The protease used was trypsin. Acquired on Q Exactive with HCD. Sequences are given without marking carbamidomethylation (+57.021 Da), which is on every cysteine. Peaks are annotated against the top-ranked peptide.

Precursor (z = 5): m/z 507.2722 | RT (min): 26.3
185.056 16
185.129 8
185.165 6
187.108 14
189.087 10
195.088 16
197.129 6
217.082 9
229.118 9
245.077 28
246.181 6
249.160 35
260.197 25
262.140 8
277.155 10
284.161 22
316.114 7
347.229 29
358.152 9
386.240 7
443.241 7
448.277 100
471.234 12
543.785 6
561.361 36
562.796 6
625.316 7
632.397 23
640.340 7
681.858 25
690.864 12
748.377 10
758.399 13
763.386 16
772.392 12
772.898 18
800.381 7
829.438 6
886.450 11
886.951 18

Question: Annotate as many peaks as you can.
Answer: {"y2 +IK": 260.197, "y3 +S": 347.229, "y4 +T": 448.277, "y5 +I": 561.361, "y6 +A": 632.397, "b2 +LY": 277.155, "b4 +GH": 471.234, "b11++": 640.340, "b12++ +T": 690.864, "b13++ +Y": 772.392, "b15++ +LD": 886.450, "b12-H2O++": 681.858, "b13-H2O++": 763.386, "a2": 249.160, "a4": 443.241, "int(AI)": 185.129, "int(TS)": 189.087, "int(GH)": 195.088, "int(DE-CO)": 217.082, "int(LD)": 229.118, "int(DE)": 245.077, "int(DEA)": 316.114, "int(YGH)": 358.152, "b13++ isotope": 772.898, "b15++ isotope": 886.951}

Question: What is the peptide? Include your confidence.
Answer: LYGHYVRPHVGTYLDEAITSIK
Posterior probability: 99%

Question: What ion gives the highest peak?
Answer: The m/z 448.277 peak is y4, meaning the last 4 residues (TSIK), charge 1+.

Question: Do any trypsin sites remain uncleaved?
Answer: Count: 0.